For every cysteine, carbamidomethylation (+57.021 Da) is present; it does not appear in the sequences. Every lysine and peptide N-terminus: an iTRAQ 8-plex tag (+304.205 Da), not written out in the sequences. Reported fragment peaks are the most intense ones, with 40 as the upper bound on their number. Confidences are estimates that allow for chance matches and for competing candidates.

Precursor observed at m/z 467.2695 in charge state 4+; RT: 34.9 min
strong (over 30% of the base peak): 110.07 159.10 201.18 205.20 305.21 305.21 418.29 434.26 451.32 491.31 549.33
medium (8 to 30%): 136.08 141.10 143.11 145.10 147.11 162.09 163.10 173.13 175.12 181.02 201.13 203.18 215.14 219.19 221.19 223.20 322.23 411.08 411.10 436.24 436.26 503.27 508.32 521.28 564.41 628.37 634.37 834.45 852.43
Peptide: ESLMSHAIELK
Estimated probability: 0.99
Competing matches: none in contention
Intensity explained: 34%
From protein: Phospholipase A2 activating protein (PLAA, A0ABI7YV21)
Residues: 682-692
Organism: Felis catus
Observed mass: 1865.049 Da
Order taken from the database: M4-S5, H6-E9
Peaks accounted for: y1 (451.32), Imm-H (110.07), tag ion (305.21), b1 (434.26), b2 (521.28), b5-H2O (834.45), b5 (852.43), b2-H2O (503.27), b3 (634.37), y2 (564.41)

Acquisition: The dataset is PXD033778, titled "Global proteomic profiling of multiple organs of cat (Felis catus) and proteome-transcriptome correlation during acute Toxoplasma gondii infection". The sample under study is from Felis catus. The peptides come from proteins digested with trypsin. The instrument used was TripleTOF 5600.